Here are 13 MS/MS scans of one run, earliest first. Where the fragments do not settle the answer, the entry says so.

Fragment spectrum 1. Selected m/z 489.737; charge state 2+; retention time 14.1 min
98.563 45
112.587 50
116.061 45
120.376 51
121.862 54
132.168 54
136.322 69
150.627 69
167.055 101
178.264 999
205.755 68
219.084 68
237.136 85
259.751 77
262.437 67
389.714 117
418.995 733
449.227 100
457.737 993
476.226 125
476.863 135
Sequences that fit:
1. QM(+15.99)RAEEAK - tentative, 60%
2. anything else - tentative, 40%
Fragment annotation: precursor-64^2 (457.737), y4 (476.226)

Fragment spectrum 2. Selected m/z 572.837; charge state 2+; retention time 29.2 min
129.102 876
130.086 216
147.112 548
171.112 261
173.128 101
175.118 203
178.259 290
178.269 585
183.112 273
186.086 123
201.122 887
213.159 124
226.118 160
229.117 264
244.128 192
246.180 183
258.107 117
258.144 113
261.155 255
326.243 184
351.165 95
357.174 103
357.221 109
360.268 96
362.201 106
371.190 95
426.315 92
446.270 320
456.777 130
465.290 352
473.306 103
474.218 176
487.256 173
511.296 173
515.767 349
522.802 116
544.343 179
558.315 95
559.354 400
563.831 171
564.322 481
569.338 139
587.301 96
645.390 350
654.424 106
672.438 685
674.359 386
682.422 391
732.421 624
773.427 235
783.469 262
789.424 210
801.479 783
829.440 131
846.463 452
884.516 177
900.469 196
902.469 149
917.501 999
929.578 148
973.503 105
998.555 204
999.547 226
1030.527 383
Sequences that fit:
1. REIGILTTNK - firm, 99%
Calculated mass: 1143.6612 Da
Explained intensity: 24%
Fragment annotation: y1-18 (129.102), y1-17 (130.086), y1 (147.112), y2-17 (244.128), y2 (261.155), y3 (362.201), precursor-18^2 (563.831), precursor-17^2 (564.322), b5 (569.338), a6 (654.424), b6 (682.422), b7 (783.469), b8 (884.516), b9 (998.555)
Probable co-eluting peptide: IGAEVYHNLK, 2+, precursor 572.31. Ions: b2 (171.112), b4 (371.190), y4 (511.296), y5 (674.359), y6 (773.427), y7 (902.469), y8 (973.503), y9 (1030.527)

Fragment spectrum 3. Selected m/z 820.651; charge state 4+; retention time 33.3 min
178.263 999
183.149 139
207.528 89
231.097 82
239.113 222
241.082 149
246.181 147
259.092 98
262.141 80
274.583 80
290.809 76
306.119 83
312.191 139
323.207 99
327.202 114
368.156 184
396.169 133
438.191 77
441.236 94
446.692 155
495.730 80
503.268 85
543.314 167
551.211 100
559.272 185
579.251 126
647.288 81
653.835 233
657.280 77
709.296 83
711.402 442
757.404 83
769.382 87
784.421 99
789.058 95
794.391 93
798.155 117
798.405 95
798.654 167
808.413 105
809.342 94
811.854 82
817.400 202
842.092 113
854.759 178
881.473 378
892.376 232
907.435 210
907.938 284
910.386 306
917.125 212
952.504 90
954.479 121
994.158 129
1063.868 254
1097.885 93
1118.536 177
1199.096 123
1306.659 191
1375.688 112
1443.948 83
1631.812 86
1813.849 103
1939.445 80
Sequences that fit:
1. EEASTSLPTKPTQGASSATEPQEAPPKPAEDK - good, 90%
Calculated mass: 3278.5790 Da
Explained intensity: 24%
Fragment annotation: a2 (231.097), b2-18 (241.082), b2 (259.092), y2 (262.141), int(LPT) (312.191), int(PPK) (323.207), int(PTK) (327.202), y8^2 (441.236), y5 (559.272), y12^2 (653.835), y7 (784.421), y25^3 (854.759), y8 (881.473), y9 (952.504), y22^2 (1118.536), y12 (1306.659)

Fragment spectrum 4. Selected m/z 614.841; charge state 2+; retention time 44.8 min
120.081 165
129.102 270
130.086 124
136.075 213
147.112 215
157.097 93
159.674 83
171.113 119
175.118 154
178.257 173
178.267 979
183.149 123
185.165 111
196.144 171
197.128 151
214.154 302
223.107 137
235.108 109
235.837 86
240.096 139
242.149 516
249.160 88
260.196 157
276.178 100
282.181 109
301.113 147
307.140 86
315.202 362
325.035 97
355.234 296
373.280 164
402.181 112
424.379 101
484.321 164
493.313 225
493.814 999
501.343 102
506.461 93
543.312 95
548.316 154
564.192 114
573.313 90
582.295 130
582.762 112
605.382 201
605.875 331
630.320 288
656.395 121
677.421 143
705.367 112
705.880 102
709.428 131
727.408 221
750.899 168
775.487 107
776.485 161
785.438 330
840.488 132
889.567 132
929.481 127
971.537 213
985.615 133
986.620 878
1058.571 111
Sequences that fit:
1. LGSSVEIEVPAK - good, 90%
Calculated mass: 1227.6711 Da
Explained intensity: 15%
Fragment annotation: y1-18 (129.102), y1-17 (130.086), y1 (147.112), b2 (171.113), y3 (315.202), y5 (543.312), y6 (656.395), y7 (785.438), y9 (971.537), y10 (1058.571)

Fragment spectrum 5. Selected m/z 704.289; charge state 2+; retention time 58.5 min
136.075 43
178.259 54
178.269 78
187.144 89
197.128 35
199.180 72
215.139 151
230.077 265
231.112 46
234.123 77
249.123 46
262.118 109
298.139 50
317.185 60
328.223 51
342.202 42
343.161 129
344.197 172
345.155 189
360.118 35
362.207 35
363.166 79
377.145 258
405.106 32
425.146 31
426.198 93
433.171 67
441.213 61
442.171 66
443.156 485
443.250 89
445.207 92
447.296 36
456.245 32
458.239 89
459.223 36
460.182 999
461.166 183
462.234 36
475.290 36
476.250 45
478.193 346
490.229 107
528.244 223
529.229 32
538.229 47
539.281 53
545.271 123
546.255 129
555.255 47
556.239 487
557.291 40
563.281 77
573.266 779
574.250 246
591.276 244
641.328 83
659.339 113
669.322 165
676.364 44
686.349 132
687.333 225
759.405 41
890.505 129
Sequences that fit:
1. MAGMAFDFENM(+15.99)K - speculative, 30%
2. MAGM(+15.99)AFDFENMK - speculative, 25%
3. anything else - tentative, 45%
Fragment annotation for the leading candidate: none made

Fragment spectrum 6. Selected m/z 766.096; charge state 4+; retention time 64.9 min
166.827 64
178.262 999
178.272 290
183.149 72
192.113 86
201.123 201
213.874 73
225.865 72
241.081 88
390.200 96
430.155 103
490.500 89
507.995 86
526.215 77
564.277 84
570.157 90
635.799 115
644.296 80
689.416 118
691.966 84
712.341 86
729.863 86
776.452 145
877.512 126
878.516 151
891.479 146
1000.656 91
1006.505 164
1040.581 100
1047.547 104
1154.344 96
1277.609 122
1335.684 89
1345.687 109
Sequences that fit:
1. DGEQIEQEEDDEKYIFSDDSSQLTIK - tentative, 60%
2. anything else - tentative, 40%
Fragment annotation: b4 (430.155), b5-17 (526.215), y6 (689.416), y7 (776.452), y8 (891.479), y9 (1006.505), y12-18 (1335.684)

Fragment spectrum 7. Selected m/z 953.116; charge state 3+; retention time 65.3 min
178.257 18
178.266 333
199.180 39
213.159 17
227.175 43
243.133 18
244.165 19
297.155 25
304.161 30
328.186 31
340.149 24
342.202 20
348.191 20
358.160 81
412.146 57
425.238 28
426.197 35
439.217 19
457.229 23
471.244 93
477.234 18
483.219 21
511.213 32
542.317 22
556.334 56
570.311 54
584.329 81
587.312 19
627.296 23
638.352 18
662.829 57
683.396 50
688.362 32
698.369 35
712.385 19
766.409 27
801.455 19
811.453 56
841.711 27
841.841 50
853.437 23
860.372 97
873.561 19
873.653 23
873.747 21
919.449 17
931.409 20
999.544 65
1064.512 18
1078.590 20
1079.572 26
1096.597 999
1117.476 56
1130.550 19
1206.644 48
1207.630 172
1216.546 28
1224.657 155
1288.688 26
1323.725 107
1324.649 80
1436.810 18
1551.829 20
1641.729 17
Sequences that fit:
1. ALYLEPTEDLAPAQEVGEAPSQEDER - good, 90%
Calculated mass: 2856.3301 Da
Explained intensity: 7%
Fragment annotation: y2 (304.161), b3 (348.191), y7 (860.372), y8 (931.409), y10 (1117.476), y11 (1216.546), y15 (1641.729)
Probable co-eluting peptide: LLEDLVQPPTITQQSPK, 2+, precursor 954.03. Ions: b2 (227.175), y2 (244.165), b4 (471.244), b5 (584.329), y5 (587.312), b6 (683.396), y6 (688.362), b7 (811.453), y9 (999.544), y10 (1096.597), y11 (1224.657), y12 (1323.725), y13 (1436.810), y14 (1551.829)

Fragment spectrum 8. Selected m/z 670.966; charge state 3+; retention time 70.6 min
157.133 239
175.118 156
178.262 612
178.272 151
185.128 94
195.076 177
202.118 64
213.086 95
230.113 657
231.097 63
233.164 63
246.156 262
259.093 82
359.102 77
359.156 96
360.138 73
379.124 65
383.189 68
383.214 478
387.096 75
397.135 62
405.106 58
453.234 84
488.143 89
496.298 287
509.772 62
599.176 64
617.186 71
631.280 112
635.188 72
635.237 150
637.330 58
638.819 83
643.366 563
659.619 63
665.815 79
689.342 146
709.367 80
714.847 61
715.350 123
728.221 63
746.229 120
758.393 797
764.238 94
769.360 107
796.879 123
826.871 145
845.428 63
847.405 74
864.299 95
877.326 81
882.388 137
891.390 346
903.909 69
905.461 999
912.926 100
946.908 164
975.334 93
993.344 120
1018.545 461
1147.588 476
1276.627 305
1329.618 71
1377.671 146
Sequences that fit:
1. TQEDC(+57.02)TEELFDFLHAR - firm, 99%
Calculated mass: 2009.8789 Da
Explained intensity: 70%
Fragment annotation: y1 (175.118), a2 (202.118), b2-17 (213.086), b2 (230.113), int(TE) (231.097), y2 (246.156), int(EE) (259.093), b3 (359.156), int(TEE) (360.138), y3 (383.214), int(EDC(+57.02)-18) (387.096), int(EDC(+57.02)) (405.106), y7^2 (453.234), y4 (496.298), y8^2 (509.772), b5-17 (617.186), y10^2 (638.819), y5 (643.366), y11^2 (689.342), y6 (758.393), y12^2 (769.360), y13^2 (826.871), b7 (864.299), y14-18^2 (882.388), y14^2 (891.390), y7 (905.461), y15-17^2 (946.908), b8-18 (975.334), b8 (993.344), y8 (1018.545), y9 (1147.588), y10 (1276.627), y11 (1377.671)

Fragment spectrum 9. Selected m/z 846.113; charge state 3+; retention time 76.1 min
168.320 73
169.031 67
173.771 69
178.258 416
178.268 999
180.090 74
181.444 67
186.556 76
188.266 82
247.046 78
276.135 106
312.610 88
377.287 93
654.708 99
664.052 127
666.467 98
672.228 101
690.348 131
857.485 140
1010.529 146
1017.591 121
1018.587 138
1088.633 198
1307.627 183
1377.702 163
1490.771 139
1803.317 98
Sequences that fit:
1. AGFIQDTSLILYEEVKPNLTER - tentative, 60%
2. anything else - tentative, 40%
Fragment annotation: b3 (276.135), y7 (857.485), y17^2 (1010.529), y11 (1377.702), y12 (1490.771)

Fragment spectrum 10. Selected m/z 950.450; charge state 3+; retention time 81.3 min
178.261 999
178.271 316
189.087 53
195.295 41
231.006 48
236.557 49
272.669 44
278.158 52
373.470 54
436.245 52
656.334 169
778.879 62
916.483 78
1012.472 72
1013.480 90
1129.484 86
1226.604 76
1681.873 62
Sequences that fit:
1. GYGLC(+57.02)HGAAGNAYAFLTLYNLTQDMK - tentative, 60%
2. anything else - tentative, 40%
Fragment annotation: y2 (278.158), y8 (1012.472), y8 iso1 (1013.480), b12 (1129.484), y10 (1226.604)

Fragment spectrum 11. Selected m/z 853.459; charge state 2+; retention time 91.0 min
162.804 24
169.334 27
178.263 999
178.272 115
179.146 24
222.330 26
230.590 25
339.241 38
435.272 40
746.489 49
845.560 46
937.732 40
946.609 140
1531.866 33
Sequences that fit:
1. DAGSSDNITVIVVFLR - good, 90%
Calculated mass: 1704.9046 Da
Explained intensity: 17%
Fragment annotation: y3 (435.272), y6 (746.489), y7 (845.560), y8 (946.609)

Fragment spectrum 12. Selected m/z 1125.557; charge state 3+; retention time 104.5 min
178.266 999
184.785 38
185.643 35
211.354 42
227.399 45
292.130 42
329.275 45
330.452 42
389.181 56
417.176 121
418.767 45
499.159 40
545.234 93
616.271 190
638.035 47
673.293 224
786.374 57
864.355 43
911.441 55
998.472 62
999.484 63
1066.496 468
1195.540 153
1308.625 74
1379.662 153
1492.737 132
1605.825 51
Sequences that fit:
1. (-17.03)-QAAYQAGLVSPENSEQLIIALEPEAASIYC(+57.02)R - good, 90%
Calculated mass: 3373.6500 Da
Explained intensity: 53%
Fragment annotation: int(YQ) (292.130), a4 (389.181), b4 (417.176), b5 (545.234), b6 (616.271), b7 (673.293), b8 (786.374), y9 (1066.496), y10 (1195.540), y11 (1308.625), y12 (1379.662), y13 (1492.737), y14 (1605.825)

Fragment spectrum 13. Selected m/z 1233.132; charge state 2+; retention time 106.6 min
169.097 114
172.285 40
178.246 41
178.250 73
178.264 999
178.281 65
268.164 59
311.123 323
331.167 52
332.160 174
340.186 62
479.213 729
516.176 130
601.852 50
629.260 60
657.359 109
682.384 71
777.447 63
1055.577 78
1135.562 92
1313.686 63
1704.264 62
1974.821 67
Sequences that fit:
1. ATLVLNSLQDFQPELFGLPAYE - tentative, 60%
2. anything else - tentative, 40%
Fragment annotation: b3-18 (268.164), y2 (311.123), int(PAY) (332.160), int(PEL) (340.186), y4 (479.213), int(PELFGL) (657.359), b7-17 (682.384), b10 (1055.577), y10 (1135.562), b12-17 (1313.686)

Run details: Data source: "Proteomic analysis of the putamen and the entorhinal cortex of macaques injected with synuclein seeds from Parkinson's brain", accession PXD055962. The sample: organism: Papio (baboon). Enzyme: trypsin. Fragment spectra were generated by HCD and measured on Orbitrap Fusion Lumos.